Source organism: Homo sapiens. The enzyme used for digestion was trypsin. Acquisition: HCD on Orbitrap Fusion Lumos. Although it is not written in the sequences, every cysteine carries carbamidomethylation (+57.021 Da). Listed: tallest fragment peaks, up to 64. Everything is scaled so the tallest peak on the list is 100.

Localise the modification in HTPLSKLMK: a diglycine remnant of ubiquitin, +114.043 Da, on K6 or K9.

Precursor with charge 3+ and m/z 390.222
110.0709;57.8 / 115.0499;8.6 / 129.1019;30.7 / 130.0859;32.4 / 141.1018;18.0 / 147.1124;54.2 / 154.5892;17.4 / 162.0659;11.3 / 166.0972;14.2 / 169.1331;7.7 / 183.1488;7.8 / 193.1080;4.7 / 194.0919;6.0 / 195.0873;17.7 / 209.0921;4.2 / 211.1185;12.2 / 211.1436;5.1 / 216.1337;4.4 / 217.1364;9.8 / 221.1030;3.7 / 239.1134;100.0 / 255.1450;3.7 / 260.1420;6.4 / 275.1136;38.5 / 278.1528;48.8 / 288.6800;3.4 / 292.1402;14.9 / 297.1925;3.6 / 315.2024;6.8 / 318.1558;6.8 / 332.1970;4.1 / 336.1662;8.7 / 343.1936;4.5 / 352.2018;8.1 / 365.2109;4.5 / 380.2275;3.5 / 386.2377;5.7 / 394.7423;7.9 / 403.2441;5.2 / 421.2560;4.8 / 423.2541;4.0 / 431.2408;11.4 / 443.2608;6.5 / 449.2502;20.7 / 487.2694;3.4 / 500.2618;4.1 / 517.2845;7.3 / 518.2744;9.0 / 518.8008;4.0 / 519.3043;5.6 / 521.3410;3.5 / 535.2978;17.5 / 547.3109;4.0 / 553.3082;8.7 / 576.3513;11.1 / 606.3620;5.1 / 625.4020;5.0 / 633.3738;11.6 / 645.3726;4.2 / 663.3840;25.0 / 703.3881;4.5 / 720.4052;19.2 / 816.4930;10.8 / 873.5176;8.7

Site assignment: K6 (HTPLSK(gg)LMK). The observation of y1 at 147.1124 and y2 at 278.1528 is consistent with K6 and inconsistent with K9.

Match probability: 99%
Assignments:
147.11 y1 +K
278.15 y2 +M
633.37 y4 +K(gg)L
720.41 y5 +S
239.11 b2 +HT
336.17 b3 +P
449.25 b4 +L
129.10 y1-H2O
130.09 y1-NH3
260.14 y2-H2O
221.10 b2-H2O
318.16 b3-H2O
431.24 b4-H2O
518.27 b5-H2O
211.12 a2
421.26 a4
183.15 int PL-CO
211.14 int PL
443.26 int LSK(gg)
487.27 int K(gg)LM
110.07 immonium H